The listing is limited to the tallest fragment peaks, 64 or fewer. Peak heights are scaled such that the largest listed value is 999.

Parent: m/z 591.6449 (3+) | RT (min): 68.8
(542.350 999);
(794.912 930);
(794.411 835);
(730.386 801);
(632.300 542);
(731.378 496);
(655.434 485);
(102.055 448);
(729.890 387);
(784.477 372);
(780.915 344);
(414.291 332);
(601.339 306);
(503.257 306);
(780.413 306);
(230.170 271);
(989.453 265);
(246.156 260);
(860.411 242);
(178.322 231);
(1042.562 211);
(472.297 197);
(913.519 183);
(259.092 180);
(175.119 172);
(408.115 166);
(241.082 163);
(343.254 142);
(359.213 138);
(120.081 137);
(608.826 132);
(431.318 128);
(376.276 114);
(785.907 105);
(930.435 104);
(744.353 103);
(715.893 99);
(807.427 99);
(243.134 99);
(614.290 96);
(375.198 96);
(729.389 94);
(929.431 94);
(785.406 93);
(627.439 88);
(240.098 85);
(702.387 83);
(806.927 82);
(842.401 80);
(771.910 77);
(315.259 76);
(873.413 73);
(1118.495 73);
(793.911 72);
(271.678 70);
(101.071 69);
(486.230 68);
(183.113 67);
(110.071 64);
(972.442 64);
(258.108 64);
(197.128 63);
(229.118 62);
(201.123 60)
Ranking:
* [TMT6plex]-IAQLEEQ[Deamidated]VEQEAR (confidence 0.99)
Molecular formula: C72[13C]4H126N19[15N]O28 | Monoisotopic mass: 1771.9155 Da | Precursor mass error: -1.5 ppm | Intensity explained: 48% | Bonds covered: 12 of 12 | Precursor neutral mass: 1771.913 Da | Residues the ladder does not order: none
Matched peaks: 101.071 -> imm. Q, 102.055 -> imm. E, 175.119 -> y1+, 201.123 -> int Q[Deamidated]V-CO, 229.118 -> int Q[Deamidated]V, 230.170 -> intact tag, 240.098 -> int EQ-H2O, 241.082 -> int EE-H2O, 243.134 -> int LE, 246.156 -> y2+, 258.108 -> int EQ, 259.092 -> int EE, 315.259 -> a1+, 343.254 -> b1+, 375.198 -> y3+, 414.291 -> b2+, 486.230 -> y4-NH3+, 503.257 -> y4+, 542.350 -> b3+, 614.290 -> y5-H2O+, 627.439 -> a4+, 632.300 -> y5+, 655.434 -> b4+, 784.477 -> b5+, 842.401 -> y7-H2O+, 860.411 -> y7+, 913.519 -> b6+, 989.453 -> y8+, 1042.562 -> b7+, 1118.495 -> y9+

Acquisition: Sample origin: Mus musculus. Recorded for this sample: strain: C57BL/6J; material: quadriceps muscle; extract: TiO2 phosphopeptide enrichment (acetyl-lysine flow-through); sex: female; mixed groups: young, aged, aged + Corylin, pooled reference. Protease: trypsin. Analysis was carried out on Orbitrap Fusion Lumos.